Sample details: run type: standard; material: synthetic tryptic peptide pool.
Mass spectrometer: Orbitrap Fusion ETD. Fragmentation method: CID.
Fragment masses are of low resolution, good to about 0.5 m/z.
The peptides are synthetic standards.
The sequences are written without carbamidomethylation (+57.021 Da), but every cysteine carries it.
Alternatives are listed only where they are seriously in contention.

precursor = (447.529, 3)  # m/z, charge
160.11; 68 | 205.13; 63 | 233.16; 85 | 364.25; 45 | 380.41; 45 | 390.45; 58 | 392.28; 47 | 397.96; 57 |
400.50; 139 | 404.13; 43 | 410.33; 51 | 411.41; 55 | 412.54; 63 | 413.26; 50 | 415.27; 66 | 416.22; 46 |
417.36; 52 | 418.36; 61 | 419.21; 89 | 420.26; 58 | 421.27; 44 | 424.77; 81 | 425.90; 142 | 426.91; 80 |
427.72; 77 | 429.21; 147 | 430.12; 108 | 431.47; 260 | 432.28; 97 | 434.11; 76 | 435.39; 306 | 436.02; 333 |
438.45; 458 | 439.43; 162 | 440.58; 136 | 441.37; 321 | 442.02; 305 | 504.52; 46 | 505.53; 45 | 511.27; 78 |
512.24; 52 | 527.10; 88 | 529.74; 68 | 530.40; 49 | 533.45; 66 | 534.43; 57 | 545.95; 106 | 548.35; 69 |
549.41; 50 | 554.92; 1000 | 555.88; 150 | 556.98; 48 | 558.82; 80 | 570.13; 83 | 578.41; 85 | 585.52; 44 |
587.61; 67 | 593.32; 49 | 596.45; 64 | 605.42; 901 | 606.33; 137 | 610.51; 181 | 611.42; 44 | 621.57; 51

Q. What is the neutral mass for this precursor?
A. Neutral mass: 1339.565 Da; formula: (m/z − 1.00728) × 3.

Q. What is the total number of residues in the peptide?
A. It has 11 residues.

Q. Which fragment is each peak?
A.
* 205.13 = a(2)
* 233.16 = b(2)
* 431.47 = y(7)²⁺
* 441.37 = y(3)
* 545.95 = y(9)-H2O²⁺
* 554.92 = y(9)²⁺
* 605.42 = y(10)²⁺

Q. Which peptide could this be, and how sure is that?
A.
1) MTSCSYVAHER (prob. 0.99)

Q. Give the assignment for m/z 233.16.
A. m/z: 233.16 | Ion: b(2) | Description: the first 2 residues (MT), charge 1+

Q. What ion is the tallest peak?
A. The signal at m/z 554.92 corresponds to y(9)²⁺, namely the last 9 residues (SCSYVAHER), charge 2+.

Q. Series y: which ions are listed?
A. y3, y7, y9 and y10.

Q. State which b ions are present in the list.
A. b2.